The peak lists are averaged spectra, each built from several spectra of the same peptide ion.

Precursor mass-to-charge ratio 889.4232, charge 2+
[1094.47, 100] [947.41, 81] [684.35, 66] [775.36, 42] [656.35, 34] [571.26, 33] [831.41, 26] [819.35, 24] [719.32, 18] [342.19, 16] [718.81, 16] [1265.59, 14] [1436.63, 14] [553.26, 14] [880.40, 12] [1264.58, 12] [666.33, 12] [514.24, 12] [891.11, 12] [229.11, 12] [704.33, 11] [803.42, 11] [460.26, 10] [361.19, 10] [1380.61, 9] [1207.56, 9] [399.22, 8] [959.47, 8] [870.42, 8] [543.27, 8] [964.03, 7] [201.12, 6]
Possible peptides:
- DLLGDGIFGADDEVWR | 0.99
PTMs: none; Formula: C79H116N20O27; Intensity explained: 96%; Bonds covered: 11 of 15; Order not shown by the fragments: D1-L2, G9-A10, D12-E13, W15-R16
Labelled peaks: 201.12 = a2, 229.11 = b2, 342.19 = b3, 361.19 = y2, 399.22 = b4, 460.26 = y3, 514.24 = b5, 543.27 = a6, 553.26 = b6-H2O, 571.26 = b6, 656.35 = a7, 666.33 = b7-H2O, 684.35 = b7, 704.33 = y5, 718.81 = y13++, 719.32 = y13++ M+1, 775.36 = y14++, 803.42 = a8, 819.35 = y6, 831.41 = b8, 870.42 = b9-H2O, 880.40 = precursor-H2O++, 947.41 = y8, 959.47 = b10, 1094.47 = y9, 1207.56 = y10, 1264.58 = y11, 1265.59 = y11 M+1, 1436.63 = y13

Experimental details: The sample comes from Zea mays. Acquired with CID fragmentation.